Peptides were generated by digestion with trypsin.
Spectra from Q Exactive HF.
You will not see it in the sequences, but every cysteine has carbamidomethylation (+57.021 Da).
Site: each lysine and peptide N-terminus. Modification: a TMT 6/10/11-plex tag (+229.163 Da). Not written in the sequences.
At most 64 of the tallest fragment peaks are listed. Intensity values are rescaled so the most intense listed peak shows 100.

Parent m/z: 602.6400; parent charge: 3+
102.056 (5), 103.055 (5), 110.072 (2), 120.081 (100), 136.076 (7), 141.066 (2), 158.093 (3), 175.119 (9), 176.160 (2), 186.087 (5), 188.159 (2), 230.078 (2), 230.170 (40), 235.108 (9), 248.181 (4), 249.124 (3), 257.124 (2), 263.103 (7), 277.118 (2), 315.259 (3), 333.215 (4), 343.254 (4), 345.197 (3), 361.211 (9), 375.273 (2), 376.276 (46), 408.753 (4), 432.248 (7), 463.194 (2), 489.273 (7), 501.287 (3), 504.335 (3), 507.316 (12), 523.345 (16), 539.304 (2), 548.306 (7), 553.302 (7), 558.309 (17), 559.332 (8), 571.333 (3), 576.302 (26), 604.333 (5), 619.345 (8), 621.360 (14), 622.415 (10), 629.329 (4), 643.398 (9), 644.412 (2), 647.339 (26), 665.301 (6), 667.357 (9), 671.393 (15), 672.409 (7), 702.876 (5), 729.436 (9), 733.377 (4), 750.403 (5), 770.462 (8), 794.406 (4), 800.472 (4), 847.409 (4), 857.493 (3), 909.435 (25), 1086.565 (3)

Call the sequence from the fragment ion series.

The precursor is at m/z 602.6400, its charge is 3+, and its neutral mass is 1804.898 Da.

y ladder from the C-terminus, baseline water + proton = 19.018:
y1 376.276: +357.258 = K(+229.16)
y2 507.316: +131.040 = M
y3 621.360: +114.044 = N
y4 750.403: +129.043 = E
Step from the last y ion to MH+: 1055.50 = a gap that this step does not resolve

For the b series, read from the N-terminus and start from a proton (1.007):
b1 361.211: +360.204 = M with the terminal +229.16
b2 432.248: +71.037 = A
b3 489.273: +57.025 = G
b4 576.302: +87.029 = S
b5 647.339: +71.037 = A
b6 794.406: +147.067 = F
b7 909.435: +115.029 = D

Across the two ladders, b 909.435 to the complement of y 750.403: 147.07 = F

MAGSAFDFENMK, calculated mass 1804.889 Da, is the peptide that was matched.

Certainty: 99%
Peaks accounted for:
y1: 376.276
y2: 507.316
y3: 621.360
y4: 750.403
b1: 361.211
b2: 432.248
b3: 489.273
b4: 576.302
b5: 647.339
b6: 794.406
b7: 909.435
y3-NH3: 604.333
y4-NH3: 733.377
b5-H2O: 629.329
a1: 333.215
a4: 548.306
a5: 619.345
internal FD-CO: 235.108
internal FE-CO: 249.124
internal FD: 263.103
internal FE: 277.118
Imm-E: 102.056
Imm-F: 120.081
whole tag: 230.170